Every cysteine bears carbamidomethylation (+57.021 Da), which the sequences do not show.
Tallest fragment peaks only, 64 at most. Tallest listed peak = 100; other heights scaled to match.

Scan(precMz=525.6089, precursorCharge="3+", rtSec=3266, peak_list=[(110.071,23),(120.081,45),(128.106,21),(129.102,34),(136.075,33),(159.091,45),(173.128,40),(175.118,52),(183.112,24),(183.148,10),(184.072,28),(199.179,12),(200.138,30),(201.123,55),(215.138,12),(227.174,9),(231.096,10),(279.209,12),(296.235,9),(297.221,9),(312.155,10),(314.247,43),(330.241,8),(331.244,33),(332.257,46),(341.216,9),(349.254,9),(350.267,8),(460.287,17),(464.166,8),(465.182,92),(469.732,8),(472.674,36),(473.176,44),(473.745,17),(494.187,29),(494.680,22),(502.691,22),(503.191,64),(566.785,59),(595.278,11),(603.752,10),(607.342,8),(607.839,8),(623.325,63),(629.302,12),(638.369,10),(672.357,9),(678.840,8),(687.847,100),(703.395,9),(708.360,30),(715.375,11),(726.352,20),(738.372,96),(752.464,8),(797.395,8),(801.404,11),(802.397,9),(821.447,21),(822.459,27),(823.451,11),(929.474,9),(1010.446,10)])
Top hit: VTEIWQEVMQRR (confident)
Chemical formula: C68H111N21O20S; Monoisotopic mass: 1573.8035 Da; Explained intensity: 36%; Backbone bonds with an ion: 6 of 11; Measured neutral mass: 1573.805 Da
Annotated peaks: imm W 159.091, a2 173.128, y1 175.118, b2-H2O 183.112, b2 201.123, b3-H2O 312.155, y7²⁺ 473.745, y8²⁺ 566.785, y9²⁺ 623.325, y5-NH3 672.357, y10-H2O²⁺ 678.840, y10²⁺ 687.847, y11²⁺ 738.372, y6-NH3 801.404

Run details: The sample under study is from Homo sapiens. Recorded for this sample: material: urine; method: MStern blot, Q Exactive, 75 min gradient, DDA. Protease: trypsin. Fragmentation | HCD.